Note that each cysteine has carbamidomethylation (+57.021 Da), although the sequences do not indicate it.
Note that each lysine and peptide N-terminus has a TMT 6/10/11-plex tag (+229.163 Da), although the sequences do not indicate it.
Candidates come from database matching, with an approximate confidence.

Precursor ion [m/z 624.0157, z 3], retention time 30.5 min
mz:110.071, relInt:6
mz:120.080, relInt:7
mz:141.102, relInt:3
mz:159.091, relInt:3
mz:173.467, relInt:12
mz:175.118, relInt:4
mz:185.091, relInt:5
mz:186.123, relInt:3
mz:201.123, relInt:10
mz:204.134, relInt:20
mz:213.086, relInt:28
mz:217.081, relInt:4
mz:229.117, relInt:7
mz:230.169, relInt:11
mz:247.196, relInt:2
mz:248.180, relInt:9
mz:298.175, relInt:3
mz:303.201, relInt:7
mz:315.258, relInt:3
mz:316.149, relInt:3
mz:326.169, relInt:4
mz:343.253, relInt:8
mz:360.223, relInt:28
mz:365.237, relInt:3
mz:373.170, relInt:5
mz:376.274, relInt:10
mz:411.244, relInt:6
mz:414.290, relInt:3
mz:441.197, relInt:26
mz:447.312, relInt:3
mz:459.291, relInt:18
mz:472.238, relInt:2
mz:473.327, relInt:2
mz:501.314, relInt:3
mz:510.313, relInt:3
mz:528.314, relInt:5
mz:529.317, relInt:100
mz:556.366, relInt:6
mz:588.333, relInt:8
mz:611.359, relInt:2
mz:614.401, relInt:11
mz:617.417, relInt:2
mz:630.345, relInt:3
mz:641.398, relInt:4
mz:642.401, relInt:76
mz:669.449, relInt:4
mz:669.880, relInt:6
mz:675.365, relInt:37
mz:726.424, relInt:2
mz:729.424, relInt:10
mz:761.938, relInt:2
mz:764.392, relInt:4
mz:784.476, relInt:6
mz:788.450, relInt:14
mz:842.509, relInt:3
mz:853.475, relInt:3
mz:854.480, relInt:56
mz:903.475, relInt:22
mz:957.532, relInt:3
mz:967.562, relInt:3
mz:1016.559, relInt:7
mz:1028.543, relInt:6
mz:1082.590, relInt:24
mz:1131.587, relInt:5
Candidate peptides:
  IVGGLDEDLDLQVVR, fairly confident, 90%
Formula: C79[13C]4H141N20[15N]O27; Mass error: -8.4 ppm; Intensity explained: 11%; Backbone bonds with an ion: 10 of 14; Protein match: Putative GTP binding protein (CTHT_0012160, G0S131); Observed mass: 1869.025 Da; Stretches of unproven order: V2-G4, Q12-V14
Fragment matches: 175.118 -> y1; 501.314 -> y4; 614.401 -> y5; 729.424 -> y6; 842.509 -> y7; 957.532 -> y8; 343.253 -> b1; 556.366 -> b4; 669.449 -> b5; 784.476 -> b6; 1028.543 -> b8; 315.258 -> a1; 230.169 -> intact tag

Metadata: The sample derives from Thermochaetoides thermophila. Sample details: strain: CGMCC 3.17990; material: mycelium; medium: CCM medium; time: 3 days growth; temperature: 30, 50 and 55 °C mixed in one TMT set; fraction: 10. Cleaved with trypsin. Acquisition: HCD on Q Exactive Plus.